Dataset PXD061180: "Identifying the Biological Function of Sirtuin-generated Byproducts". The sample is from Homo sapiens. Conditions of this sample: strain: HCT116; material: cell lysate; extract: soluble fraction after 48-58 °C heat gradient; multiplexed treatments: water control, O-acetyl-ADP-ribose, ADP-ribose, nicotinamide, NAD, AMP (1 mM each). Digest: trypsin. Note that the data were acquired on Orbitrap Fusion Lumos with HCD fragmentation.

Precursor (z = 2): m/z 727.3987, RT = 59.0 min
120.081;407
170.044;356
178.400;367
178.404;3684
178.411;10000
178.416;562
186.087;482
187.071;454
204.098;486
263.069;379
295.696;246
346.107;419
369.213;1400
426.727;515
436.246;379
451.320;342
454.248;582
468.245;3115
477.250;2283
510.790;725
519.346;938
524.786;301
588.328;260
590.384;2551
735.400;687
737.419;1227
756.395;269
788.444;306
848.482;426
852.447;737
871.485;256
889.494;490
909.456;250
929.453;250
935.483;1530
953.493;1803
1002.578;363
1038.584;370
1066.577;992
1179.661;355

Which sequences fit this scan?
[+304.2071]-TLAM[+15.9949]DTILANA
Match confidence: 99%

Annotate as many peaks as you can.
- y2-H2O, 186.09
- y2-NH3, 187.07
- y2, 204.10
- b2, 519.35
- b3, 590.38
- b4, 737.42
- b5-CH4SO, 788.44
- b5, 852.45
- b6-CH4SO, 889.49
- b6-H2O, 935.48
- b6, 953.49
- b7-CH4SO, 1002.58
- a7, 1038.58
- b7, 1066.58
- b8, 1179.66

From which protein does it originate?
Glucosamine-6-phosphate deaminase 1 (GNPDA1, P46926), residues 161 to 171; it is shared, with other genes numbering 1.

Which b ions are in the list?
b2, b3, b4, b5, b6, b7 and b8.

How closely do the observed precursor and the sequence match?
+0.7 ppm, based on a calculated m/z of 727.3982.